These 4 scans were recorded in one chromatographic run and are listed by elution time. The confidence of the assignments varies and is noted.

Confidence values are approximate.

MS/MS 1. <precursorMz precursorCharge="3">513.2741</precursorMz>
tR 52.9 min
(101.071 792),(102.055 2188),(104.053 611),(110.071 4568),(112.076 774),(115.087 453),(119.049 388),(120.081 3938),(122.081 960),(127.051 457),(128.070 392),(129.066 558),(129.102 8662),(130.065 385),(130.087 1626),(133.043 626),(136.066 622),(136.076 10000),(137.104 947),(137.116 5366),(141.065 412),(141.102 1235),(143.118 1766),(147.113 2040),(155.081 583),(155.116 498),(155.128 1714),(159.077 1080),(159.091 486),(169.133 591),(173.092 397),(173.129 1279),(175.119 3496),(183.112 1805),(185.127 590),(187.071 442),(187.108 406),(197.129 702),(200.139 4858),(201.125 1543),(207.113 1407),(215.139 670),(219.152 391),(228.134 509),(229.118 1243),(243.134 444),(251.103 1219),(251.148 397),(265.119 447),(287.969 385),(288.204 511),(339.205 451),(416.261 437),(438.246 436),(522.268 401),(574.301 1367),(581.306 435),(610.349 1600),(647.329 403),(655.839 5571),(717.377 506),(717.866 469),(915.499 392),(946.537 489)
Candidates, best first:
- (+42.01)-NALPDIFDPPQLR, 45%
Assignments: 101.071 imm Q, 120.081 imm F, 129.066 a1, 175.119 y1, 288.204 y2, 416.261 y3

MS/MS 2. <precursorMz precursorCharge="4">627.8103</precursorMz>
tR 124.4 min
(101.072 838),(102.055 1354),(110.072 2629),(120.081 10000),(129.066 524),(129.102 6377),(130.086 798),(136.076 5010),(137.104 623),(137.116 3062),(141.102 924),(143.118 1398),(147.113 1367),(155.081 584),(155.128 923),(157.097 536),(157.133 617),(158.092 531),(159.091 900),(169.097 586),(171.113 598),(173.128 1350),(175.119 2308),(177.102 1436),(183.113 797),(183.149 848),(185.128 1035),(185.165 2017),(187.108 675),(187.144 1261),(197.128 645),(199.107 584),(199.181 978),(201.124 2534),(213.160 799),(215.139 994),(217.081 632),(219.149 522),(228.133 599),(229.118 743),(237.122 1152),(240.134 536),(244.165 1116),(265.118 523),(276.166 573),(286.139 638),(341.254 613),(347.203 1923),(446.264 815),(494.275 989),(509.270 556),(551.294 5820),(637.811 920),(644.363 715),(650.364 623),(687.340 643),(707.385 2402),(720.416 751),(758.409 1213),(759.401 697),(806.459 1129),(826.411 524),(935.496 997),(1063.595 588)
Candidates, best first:
- KLVSSENFDDYM(+15.99)KEVGVGFATR, 99%
Backbone bonds with an ion: 14 of 21
Assignments: 102.055 imm E, 120.081 imm F, 129.102 internal-VG-CO, 136.076 imm Y, 157.097 internal-VG, 158.092 y1-NH3, 169.097 internal-VS-H2O, 175.119 y1, 185.165 internal-LV-CO, 187.108 internal-VS, 201.124 internal-EV-CO, 213.160 internal-LV, 217.081 internal-SE, 229.118 internal-EV, 276.166 y2, 286.139 internal-EVG, 341.254 b3, 347.203 y3, 494.275 y4, 551.294 y5, 644.363 b6, 650.364 y6, 687.340 y12²⁺, 707.385 y7, 758.409 b7, 806.459 y8, 935.496 y9, 1063.595 y10

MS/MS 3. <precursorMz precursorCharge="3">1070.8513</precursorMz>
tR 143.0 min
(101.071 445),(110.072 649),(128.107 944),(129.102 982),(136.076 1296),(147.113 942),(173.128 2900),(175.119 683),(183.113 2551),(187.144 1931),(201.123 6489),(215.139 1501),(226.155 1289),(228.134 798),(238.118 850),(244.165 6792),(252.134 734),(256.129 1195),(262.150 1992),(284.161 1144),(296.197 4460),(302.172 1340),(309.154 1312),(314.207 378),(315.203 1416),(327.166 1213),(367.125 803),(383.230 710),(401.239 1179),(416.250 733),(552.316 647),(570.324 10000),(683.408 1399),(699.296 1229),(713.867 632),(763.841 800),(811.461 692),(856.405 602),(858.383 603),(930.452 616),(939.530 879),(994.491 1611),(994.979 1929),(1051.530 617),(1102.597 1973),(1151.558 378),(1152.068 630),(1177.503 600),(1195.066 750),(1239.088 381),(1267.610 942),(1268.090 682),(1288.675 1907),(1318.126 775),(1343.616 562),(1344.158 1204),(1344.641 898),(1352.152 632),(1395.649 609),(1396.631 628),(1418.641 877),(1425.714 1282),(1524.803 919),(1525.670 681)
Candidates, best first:
- RVTISC(+57.02)SGSSSNIGSNTVN(+0.98)WYQQLPGTAPK, 35%
- RVTISC(+57.02)SGSSSNIGSN(+0.98)TVNWYQQLPGTAPK, 30%
- RVTISC(+57.02)SGSSSN(+0.98)IGSNTVNWYQQLPGTAPK, 20%
- RVTISC(+57.02)SGSSSNIGSNTVNWYQQLPGTAPK picked at isotope +1, 5%
Assignments for the first candidate: 101.071 imm Q, 129.102 y1-H2O, 136.076 imm Y, 147.113 y1, 226.155 y2-H2O, 228.134 y5-H2O²⁺, 238.118 internal-PGT-H2O, 244.165 y2, 256.129 internal-PGT, 284.161 internal-TIS-H2O, 296.197 internal-VTI-H2O, 302.172 internal-TIS, 314.207 internal-VTI, 315.203 y3, 327.166 internal-PGTA, 401.239 internal-VTIS, 416.250 y4, 552.316 y6-H2O, 570.324 y6, 683.408 y7, 811.461 y8, 930.452 b9-H2O, 939.530 y9, 1102.597 y10, 1195.066 y23-H2O²⁺, 1239.088 y24-NH3²⁺, 1288.675 y11

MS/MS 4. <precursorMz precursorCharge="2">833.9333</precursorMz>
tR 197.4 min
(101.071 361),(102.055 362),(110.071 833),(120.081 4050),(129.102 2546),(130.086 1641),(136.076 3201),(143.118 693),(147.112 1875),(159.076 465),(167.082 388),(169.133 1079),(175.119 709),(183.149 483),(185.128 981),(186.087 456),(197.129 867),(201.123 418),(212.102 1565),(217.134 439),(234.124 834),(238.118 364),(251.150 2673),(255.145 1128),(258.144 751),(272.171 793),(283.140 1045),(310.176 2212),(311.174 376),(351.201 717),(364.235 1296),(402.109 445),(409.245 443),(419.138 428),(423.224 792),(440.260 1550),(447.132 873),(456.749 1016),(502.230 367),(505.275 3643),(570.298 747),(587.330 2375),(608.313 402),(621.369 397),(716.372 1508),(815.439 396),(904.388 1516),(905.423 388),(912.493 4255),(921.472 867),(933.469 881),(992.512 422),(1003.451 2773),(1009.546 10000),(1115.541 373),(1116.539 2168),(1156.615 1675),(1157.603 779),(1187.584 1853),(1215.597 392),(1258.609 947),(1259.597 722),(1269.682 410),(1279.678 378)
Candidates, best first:
- NPN(+0.98)ALFPPVEFPAPR, 90%
- N(+0.98)PNALFPPVEFPAPR, 10%
Backbone bonds with an ion: 11 of 14
Assignments for the first candidate: 102.055 imm E, 120.081 imm F, 169.133 internal-PV-CO, 175.119 y1, 185.128 internal-AL, 197.129 internal-PV, 212.102 b2, 255.145 y2-NH3, 272.171 y2, 423.224 internal-PPVE, 440.260 y4, 456.749 y8²⁺, 505.275 y9²⁺, 570.298 y5-NH3, 587.330 y5, 716.372 y6, 815.439 y7, 912.493 y8, 933.469 b9-H2O, 992.512 y9-NH3, 1009.546 y9, 1156.615 y10, 1269.682 y11

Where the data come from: Organism of origin: Homo sapiens. Recorded for this sample: material: breast tumour tissue (FFPE) spiked with super-SILAC mix. Fragmentation: HCD.